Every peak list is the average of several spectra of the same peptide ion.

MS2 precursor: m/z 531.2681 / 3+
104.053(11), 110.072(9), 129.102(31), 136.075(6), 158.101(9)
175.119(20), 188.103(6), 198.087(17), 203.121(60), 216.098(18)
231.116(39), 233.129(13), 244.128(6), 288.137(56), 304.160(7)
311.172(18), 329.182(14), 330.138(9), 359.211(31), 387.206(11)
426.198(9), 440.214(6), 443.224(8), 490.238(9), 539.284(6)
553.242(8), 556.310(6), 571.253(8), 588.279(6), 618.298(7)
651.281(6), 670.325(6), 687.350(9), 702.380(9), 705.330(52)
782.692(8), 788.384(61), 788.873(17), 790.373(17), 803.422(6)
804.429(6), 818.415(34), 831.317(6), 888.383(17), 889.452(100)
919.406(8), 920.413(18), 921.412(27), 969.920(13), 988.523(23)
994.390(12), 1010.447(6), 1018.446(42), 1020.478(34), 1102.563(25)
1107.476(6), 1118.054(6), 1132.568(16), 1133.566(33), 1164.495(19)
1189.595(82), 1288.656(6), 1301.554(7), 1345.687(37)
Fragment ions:
- 175.119: y1
- 304.160: y2
- 618.298: y4
- 705.330: y5
- 818.415: y6
- 889.452: y7
- 988.523: y8
- 1189.595: y10
- 1345.687: y12
- 1102.563: b11
- 244.128: GVS internal
- 311.172: ISQ-H2O internal
- 329.182: ISQ internal
- 104.053: imm M
Likeliest peptide: M[Oxidation]VGVSNVAISQWER, near certain, 99%
Mods: oxidation on M1 | Formula: C68H110N20O22S | Calculated monoisotopic mass: 1590.7824 Da | Intensity explained: 35%

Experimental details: The specimen is from Escherichia coli. The technique used to fragment the peptides was HCD.